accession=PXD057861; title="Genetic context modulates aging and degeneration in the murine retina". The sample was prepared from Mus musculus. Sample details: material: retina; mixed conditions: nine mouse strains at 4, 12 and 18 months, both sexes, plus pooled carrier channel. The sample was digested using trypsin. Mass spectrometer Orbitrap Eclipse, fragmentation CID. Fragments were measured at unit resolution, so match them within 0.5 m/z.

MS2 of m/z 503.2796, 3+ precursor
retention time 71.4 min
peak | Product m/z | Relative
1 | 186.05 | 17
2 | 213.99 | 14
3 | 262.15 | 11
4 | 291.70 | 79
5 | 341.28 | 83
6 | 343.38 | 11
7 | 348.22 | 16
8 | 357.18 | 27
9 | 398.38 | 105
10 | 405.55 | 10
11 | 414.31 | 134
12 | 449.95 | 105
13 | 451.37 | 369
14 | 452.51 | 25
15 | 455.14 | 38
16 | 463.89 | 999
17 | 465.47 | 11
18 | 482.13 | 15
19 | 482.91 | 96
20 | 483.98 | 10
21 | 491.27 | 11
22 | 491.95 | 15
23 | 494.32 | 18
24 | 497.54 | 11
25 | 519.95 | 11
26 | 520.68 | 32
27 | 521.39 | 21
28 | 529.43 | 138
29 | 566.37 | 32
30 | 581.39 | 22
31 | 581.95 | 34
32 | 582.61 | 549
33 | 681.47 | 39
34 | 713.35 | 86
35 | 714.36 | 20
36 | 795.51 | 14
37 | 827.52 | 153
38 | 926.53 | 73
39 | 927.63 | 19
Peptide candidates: {"(tmtpro)-C(cam)TFNVMK(tmtpro)": "99%"}
Formula: C54[13C]14H112N12[15N]4O17S2
Calculated monoisotopic mass: 1506.8184 Da
Matched intensity: 84%
Cleavages seen: 5 of 6
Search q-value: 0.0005
Peak labels:
b(5)++ 463.89
y(2) 582.61
y(1) 451.37
b(4) 827.52
b(6)++ 529.43
b(4)++ 414.31
y(4)++ 398.38
b(3) 713.35
y(3)++ 341.28
y(2)++ 291.70
b(5) 926.53
y(3) 681.47
b(2) 566.37
y(1) 13C 452.51
b(3) 13C 714.36
b(5) 13C 927.63
y(4) 795.51